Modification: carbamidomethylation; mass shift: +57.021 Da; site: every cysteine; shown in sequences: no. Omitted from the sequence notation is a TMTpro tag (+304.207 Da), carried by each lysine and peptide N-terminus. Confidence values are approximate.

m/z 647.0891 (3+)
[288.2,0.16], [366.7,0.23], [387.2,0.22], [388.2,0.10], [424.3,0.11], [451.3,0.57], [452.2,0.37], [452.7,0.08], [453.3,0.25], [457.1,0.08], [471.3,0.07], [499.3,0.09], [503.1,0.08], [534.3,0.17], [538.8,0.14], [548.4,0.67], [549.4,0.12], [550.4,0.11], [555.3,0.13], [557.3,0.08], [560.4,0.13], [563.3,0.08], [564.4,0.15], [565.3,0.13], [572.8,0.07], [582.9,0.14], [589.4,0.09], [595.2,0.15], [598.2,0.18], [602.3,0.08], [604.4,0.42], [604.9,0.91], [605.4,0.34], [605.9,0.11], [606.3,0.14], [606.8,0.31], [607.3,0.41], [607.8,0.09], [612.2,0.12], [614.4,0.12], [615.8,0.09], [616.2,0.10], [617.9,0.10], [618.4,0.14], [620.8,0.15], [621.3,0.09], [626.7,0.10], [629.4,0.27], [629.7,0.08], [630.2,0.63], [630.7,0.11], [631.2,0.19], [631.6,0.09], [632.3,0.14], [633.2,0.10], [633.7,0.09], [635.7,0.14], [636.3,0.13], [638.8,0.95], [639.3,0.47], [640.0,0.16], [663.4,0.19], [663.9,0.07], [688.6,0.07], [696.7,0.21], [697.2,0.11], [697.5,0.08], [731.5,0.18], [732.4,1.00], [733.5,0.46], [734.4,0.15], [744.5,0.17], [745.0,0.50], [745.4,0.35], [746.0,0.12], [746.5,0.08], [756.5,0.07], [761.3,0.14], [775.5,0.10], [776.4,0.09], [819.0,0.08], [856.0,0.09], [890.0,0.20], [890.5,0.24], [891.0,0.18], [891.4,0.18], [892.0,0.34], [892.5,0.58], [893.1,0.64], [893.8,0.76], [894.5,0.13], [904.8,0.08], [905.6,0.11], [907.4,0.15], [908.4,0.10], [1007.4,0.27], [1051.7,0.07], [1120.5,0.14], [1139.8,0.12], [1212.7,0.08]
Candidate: FPLLKPSPK, probability 99%
Mods: only the fixed ones; Formula: C75[13C]21H158N14[15N]6O20; Mass error: -1.7 ppm; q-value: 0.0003; Organism: Homo sapiens; Measured neutral mass: 1938.245 Da; Residues the ladder does not order: P2-L3, P6-S7
Marked peaks:
y4(2+)	366.7
a1	424.3
y1	451.3
y2	548.4
y5(2+)	582.9
b5(2+)	604.4
y3-17	618.4
y6(2+)	639.3
b7(2+)	696.7
y4	732.4
y4 iso1	733.5
y8(2+)	744.5
b8(2+)	745.4
b4	775.5

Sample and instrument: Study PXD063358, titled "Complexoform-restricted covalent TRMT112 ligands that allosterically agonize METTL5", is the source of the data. Organism of origin: Homo sapiens. Sample conditions: strain: Ramos; material: cells; extract: streptavidin enrichment of probe-labelled proteins (protein-directed ABPP); method: TMT multiplex, MS3, Orbitrap; multiplexed conditions: DMSO or competitors FWG-1A, FWG-1B, FWG-2A, FWG-2B (50 µM, 3 h) followed by alkyne probes FWG-3A, FWG-3B, FWG-4A, FWG-4B (10 µM, 1 h); fraction: 03. The proteins were cleaved with trypsin. Fragmentation = CID. Fragment m/z values are accurate only to about 0.5.